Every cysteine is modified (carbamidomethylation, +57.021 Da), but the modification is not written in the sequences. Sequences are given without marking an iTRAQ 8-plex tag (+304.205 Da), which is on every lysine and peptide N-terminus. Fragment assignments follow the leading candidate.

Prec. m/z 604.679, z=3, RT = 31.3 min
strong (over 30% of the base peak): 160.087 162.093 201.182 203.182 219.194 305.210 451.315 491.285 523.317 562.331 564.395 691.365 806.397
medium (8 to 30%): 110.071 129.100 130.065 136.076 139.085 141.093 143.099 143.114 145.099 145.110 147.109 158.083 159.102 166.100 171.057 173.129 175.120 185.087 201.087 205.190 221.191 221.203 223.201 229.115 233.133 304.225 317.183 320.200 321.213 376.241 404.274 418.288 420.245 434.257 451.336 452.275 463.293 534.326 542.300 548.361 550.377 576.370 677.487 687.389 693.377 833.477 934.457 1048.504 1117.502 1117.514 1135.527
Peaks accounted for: y1 +K (451.32); y2 +L (564.40); y3 +L (677.49); b1 +W (491.29); b2 +A (562.33); b3 +E (691.37); b4 +D (806.40); b5 +Q (934.46); b6 +N (1048.50); b7 +S (1135.53); b7-H2O (1117.51); a1 (463.29); a2 (534.33); whole tag (305.21)
Proposed sequence: WAEDQNSLLK
Estimated confidence: good
Competing matches: nothing close
Modifications: only the fixed ones
Chemical formula: C67[13C]14H130N20[15N]2O24
Calculated monoisotopic mass: 1811.0039 Da
From protein: E3 SUMO-protein ligase RanBP2 (Ranbp2, Q9ERU9)
Residues: 803-812
Neutral mass: 1811.015 Da
Residues the ladder does not order: none

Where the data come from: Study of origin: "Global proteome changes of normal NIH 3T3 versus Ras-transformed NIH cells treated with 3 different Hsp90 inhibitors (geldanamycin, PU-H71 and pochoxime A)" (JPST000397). The sample comes from Mus musculus. Sample details: material: cultured fibroblast cells; time: 24 h treatment; medium: DMEM with 10% fetal bovine serum; mixed in run: normal NIH-3T3 and Ras-transformed NIH-3T3 cells treated with vehicle (DMSO), geldanamycin, PU-H71 or pochoxime A. The digest was prepared with trypsin. Mass spectrometer used: TripleTOF 5600.